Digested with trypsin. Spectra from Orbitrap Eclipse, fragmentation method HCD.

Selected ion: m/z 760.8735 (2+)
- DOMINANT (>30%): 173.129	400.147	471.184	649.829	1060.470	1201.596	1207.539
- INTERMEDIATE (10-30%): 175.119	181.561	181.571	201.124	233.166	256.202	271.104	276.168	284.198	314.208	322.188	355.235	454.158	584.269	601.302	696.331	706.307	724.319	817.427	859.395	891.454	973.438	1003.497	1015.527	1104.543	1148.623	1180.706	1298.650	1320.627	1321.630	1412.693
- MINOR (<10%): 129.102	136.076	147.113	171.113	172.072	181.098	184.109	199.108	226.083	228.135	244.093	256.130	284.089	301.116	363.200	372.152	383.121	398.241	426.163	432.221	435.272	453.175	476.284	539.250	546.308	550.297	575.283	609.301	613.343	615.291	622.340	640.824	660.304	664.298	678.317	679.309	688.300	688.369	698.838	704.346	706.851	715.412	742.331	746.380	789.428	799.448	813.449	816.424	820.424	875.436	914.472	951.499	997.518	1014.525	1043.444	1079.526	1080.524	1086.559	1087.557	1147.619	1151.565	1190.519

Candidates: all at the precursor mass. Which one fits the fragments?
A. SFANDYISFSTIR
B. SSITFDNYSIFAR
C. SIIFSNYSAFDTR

Select C (SIIFSNYSAFDTR).

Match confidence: 0.99
Peak assignments: immonium Y 136.076, a2 173.129, y1 175.119, b2 201.124, y2 276.168, b3 314.208, y5 609.301, y6-H2O 678.317, y6-NH3 679.309, y6 696.331, y7 859.395, y8 973.438, y9-NH3 1043.444, y9 1060.470, y10-NH3 1190.519, y10 1207.539, y11 1320.627, y11 13C 1321.630